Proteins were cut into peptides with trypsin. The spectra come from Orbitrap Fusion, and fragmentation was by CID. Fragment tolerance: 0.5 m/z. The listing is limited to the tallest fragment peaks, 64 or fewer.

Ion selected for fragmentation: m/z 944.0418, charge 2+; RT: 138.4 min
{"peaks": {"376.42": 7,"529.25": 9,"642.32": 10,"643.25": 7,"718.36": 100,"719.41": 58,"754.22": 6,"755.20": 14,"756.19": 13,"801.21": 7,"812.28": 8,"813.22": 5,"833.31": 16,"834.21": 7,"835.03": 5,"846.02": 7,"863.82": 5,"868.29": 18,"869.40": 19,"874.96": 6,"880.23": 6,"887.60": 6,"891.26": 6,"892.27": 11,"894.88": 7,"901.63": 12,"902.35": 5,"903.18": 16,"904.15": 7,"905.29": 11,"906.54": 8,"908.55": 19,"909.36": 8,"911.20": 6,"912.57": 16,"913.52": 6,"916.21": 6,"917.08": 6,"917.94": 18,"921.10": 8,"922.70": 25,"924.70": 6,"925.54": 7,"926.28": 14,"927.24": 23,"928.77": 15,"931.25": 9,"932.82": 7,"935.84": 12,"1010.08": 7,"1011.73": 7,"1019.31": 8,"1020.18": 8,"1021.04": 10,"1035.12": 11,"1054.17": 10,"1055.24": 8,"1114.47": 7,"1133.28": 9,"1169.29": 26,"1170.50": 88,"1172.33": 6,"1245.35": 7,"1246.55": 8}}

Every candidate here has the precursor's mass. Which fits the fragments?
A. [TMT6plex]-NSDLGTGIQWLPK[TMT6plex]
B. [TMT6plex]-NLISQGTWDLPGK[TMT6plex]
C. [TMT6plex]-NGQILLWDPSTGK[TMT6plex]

Select C ([TMT6plex]-NGQILLWDPSTGK[TMT6plex]). Matched b and y ions stand at 1 for A, 2 for B and 11 for C.

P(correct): 0.99
Fragment annotation: b3 529.25 | b4 642.32 | y5 718.36 | y5+i 719.41 | b5 755.20 | y6 833.31 | y6+i 834.21 | b6 868.29 | y7 1019.31 | y8-H2O 1114.47 | b8 1169.29 | y9 1245.35